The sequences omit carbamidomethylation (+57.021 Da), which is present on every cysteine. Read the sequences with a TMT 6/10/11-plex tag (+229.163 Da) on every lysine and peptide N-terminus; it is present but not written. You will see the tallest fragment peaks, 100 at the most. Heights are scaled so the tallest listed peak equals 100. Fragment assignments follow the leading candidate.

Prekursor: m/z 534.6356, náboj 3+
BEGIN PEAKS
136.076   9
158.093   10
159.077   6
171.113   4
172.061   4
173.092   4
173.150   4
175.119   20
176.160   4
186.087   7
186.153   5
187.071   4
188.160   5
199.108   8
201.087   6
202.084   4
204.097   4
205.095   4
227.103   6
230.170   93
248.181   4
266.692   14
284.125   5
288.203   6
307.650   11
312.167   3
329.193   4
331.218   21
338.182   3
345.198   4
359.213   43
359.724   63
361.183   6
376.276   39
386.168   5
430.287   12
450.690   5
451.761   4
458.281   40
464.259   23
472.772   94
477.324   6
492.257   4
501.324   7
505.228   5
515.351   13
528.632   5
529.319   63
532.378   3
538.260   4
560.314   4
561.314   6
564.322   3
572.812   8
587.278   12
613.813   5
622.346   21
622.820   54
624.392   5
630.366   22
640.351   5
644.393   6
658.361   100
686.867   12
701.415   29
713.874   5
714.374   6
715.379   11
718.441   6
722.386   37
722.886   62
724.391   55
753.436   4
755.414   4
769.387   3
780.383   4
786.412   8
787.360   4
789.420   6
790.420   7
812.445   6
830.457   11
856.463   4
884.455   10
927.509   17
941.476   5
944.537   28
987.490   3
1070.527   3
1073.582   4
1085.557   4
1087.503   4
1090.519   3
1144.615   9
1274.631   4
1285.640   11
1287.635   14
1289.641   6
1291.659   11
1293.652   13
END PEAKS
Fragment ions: internal-EG-CO (159.08), internal-VA (171.11), internal-AE-CO (173.09), internal-EG (187.07), internal-EP-CO (199.11), internal-AE (201.09), internal-EP (227.10), intact tag (230.17), y2^2 (266.69), internal-PEG (284.13), b1 (359.21), y4^2 (359.72), y1 (376.28), a2 (430.29), b2 (458.28), y6-NH3^2 (464.26), y6^2 (472.77), a3 (501.32), y2-NH3 (515.35), parent-H2O^3 (528.63), b3 (529.32), y2 (532.38), y8^2 (572.81), b9^2 (613.81), y9^2 (622.35), a4 (630.37), b4-H2O (640.35), y3-NH3 (644.39), b4 (658.36), y4-NH3 (701.42), y4 (718.44), b5 (755.41), y5-NH3 (830.46), a6 (856.46), b6 (884.46), y6-NH3 (927.51), b7 (941.48), y6 (944.54), b8 (1070.53), y7 (1073.58), y8 (1144.62)
Putative peptide: EVAEPEGERK
ID confidence: near certain, 99%
Mods: only the fixed ones; Chemical formula: C63[13C]8H118N16[15N]2O23; Precursor mass error: +1.5 ppm; Intensity explained: 60%; From protein: SWI/SNF complex subunit SMARCC2 (Smarcc2, Q6PDG5); Position in protein: 837-846; Taxon: Mus musculus; Measured neutral mass: 1600.885 Da

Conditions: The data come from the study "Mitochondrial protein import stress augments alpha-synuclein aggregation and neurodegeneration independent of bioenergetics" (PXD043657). Organism(s): Mus musculus. Experimental condition: material: spinal cord, Triton X-100 insoluble fraction; extract: 0.5% Triton X-100 insoluble fraction. Digestion protease: trypsin. The instrument was Orbitrap Fusion Lumos.